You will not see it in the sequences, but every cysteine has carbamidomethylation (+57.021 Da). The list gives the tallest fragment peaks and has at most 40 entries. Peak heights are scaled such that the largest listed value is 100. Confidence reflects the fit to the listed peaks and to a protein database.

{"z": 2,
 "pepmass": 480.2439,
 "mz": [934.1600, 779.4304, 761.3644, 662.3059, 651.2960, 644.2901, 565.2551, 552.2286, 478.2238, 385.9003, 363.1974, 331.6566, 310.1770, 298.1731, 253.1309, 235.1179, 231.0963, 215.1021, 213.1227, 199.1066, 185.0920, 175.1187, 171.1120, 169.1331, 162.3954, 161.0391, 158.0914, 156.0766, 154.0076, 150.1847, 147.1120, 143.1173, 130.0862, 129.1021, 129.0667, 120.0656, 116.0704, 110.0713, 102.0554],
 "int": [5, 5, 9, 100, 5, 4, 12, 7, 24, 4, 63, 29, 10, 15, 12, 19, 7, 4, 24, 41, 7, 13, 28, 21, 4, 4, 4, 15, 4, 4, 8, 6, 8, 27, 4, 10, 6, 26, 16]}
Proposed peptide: TPVPSDSTR
Reliability: confident
Modified residues: none
Calculated mass: 958.4720 Da
Precursor mass error: +1.3 ppm
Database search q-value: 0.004
Protein match: Ribosomal 40S subunit protein S14A (DASC09_018370, A0AAV5QI88)
Residues: 125-133
Precursor neutral mass: 958.473 Da
Annotation: 158.0914 [y1-17]; 171.1120 [a2]; 175.1187 [y1]; 185.0920 [int PS]; 199.1066 [b2]; 298.1731 [b3]; 331.6566 [y6^2+]; 363.1974 [y3]; 478.2238 [y4]; 565.2551 [y5]; 644.2901 [y6-18]; 662.3059 [y6]

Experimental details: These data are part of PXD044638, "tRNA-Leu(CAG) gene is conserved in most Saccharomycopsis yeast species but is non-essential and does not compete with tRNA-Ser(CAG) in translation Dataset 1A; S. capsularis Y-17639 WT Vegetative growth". Sample species: Saccharomycopsis capsularis. Sample conditions: strain: NRRL Y-17639; genotype: wild type; material: cells; medium: YPD agar; time: vegetative growth, 3 days. Digestion: trypsin. The instrument used was Q Exactive. The peak lists were processed by MaxQuant, which moves fragments of known charge to their 1+ m/z.